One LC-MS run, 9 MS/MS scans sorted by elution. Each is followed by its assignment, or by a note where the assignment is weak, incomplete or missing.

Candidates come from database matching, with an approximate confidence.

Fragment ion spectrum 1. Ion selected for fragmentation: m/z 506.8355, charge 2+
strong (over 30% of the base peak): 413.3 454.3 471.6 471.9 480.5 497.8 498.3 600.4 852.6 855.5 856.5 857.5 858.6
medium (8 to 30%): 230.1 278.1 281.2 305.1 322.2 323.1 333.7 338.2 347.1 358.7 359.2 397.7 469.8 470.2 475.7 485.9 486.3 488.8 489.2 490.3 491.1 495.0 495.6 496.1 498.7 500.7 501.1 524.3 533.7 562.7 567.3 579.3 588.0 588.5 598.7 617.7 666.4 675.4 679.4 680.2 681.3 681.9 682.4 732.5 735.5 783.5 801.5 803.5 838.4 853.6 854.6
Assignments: no ion series assigned
Peptide matches: none found
Neutral mass: 1011.656 Da

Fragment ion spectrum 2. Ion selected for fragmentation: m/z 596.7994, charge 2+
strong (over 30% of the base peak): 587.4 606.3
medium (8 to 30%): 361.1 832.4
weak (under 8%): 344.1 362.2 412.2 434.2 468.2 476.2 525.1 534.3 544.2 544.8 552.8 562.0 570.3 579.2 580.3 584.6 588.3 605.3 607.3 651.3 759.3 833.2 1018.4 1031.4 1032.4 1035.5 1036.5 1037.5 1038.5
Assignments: y2 at 361.1; y4 at 587.4; y6 at 759.3; b1 at 434.2; b3 at 606.3; b5 at 832.4; y4-NH3 at 570.3; y2 M+1 at 362.2; b3 M+1 at 607.3
Peptide matches:
1. [+304.2071]-EGDPEWR | 70%
Neutral mass: 1191.584 Da

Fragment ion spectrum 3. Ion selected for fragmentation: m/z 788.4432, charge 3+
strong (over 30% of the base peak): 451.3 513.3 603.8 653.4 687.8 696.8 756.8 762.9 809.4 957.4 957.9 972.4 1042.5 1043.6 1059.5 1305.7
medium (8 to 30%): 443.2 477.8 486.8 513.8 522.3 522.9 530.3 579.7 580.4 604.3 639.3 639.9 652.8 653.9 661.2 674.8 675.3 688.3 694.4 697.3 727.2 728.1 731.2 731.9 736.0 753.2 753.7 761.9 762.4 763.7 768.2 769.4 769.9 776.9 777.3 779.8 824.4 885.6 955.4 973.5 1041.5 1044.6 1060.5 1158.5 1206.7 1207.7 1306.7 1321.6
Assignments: y8 at 885.6; y9 at 972.4; y9^2 at 486.8; y10^2 at 530.3; y15^2 at 809.4; b3 at 675.3; b8^2 at 604.3; b9^2 at 653.4; b10^2 at 696.8; y6-H2O at 639.3; b6-H2O or y9-NH3 at 955.4; y10 or b17^2 at 1059.5
Peptide matches:
1. [+304.2071]-LEQARAPHPSSEVLAQVAR | 55%
Neutral mass: 2362.308 Da

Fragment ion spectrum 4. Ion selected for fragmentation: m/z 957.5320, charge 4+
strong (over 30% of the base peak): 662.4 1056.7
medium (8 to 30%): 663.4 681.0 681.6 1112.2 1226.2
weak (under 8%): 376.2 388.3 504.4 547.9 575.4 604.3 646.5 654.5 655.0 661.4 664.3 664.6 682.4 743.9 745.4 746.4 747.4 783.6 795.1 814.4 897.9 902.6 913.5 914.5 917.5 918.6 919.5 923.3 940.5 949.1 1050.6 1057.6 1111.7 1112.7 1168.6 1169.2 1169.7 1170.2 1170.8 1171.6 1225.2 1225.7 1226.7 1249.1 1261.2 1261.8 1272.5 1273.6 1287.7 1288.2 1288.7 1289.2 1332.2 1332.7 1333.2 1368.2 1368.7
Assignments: y4 at 662.4; y19^2 at 1225.2; b1 at 376.2; b5 at 814.4; b11-H2O^2 at 681.0; y4 M+1 at 663.4
Peptide matches:
1. [+304.2071]-AFAGYYTAGTALDPVSLSTDLTAAAK[+304.2071]PGGK[+304.2071] | 90%
Backbone bonds with an ion: 4 of 29
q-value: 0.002
Protein match: Htaa domain-containing protein (KY5_2269c, A0A291Q726)
Position in protein: 189-218
Protein's organism: Streptomyces formicae
Neutral mass: 3826.099 Da

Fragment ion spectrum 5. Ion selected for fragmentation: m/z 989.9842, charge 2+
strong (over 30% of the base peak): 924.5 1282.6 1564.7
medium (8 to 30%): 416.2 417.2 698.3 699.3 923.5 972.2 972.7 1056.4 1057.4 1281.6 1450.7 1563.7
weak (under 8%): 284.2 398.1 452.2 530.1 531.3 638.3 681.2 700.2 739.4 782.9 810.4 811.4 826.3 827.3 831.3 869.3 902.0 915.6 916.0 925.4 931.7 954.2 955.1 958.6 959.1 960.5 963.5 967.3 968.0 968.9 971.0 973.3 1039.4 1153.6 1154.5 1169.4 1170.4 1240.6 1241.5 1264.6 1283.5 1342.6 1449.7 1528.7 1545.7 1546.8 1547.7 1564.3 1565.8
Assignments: no ion series assigned
Peptide matches: none found
Neutral mass: 1977.954 Da

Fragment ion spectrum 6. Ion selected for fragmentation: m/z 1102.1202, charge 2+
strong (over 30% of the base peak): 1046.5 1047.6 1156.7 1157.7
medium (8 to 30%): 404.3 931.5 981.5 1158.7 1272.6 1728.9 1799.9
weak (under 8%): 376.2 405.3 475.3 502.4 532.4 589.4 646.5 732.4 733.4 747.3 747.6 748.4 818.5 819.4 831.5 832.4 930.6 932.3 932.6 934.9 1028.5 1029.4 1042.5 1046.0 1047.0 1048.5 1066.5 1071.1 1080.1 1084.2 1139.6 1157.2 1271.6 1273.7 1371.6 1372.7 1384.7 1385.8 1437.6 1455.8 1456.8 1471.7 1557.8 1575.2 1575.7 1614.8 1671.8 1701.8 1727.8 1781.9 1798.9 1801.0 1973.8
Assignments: no ion series assigned
Peptide matches: unassigned
Neutral mass: 2202.226 Da

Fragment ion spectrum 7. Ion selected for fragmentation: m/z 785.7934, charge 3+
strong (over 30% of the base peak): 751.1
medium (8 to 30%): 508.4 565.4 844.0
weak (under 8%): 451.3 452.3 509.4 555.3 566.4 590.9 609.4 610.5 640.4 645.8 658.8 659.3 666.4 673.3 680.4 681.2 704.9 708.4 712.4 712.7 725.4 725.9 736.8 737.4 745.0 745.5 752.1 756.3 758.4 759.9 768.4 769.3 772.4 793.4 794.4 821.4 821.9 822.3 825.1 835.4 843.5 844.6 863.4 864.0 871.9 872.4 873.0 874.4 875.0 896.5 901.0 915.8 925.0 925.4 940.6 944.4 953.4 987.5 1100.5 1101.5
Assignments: no ion series assigned
Peptide matches: unassigned
Neutral mass: 2354.358 Da

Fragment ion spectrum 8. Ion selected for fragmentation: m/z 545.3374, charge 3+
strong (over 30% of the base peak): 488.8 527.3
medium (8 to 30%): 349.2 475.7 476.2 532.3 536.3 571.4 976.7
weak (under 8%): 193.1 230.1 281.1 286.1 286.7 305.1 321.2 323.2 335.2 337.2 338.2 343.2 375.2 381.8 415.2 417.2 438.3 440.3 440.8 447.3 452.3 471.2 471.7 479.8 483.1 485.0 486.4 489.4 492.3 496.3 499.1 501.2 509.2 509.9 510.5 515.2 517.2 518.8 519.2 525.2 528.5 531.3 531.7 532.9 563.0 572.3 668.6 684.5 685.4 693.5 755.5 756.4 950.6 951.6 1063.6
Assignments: no ion series assigned
Peptide matches: no confident match
Neutral mass: 1632.990 Da

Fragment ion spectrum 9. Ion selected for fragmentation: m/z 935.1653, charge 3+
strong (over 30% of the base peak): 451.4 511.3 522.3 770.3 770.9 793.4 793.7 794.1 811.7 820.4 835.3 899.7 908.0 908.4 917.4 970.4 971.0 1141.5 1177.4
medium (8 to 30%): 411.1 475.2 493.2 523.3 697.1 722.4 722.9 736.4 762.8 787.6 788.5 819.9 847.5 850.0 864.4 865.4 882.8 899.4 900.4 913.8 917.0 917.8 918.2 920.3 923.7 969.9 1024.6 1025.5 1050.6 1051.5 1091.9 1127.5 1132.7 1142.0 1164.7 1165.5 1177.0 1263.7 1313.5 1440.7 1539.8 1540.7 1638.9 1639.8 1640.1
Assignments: no ion series assigned
Peptide matches: unassigned
Neutral mass: 2802.474 Da

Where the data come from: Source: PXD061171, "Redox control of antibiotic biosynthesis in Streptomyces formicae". The analysed material came from Streptomyces formicae. Sample details: material: whole-cell biomass; medium: SFM agar; time: 5 days growth. Digestion: trypsin. Fragmentation was carried out by CID, with Orbitrap Eclipse as the instrument. Fragment tolerance: 0.5 m/z.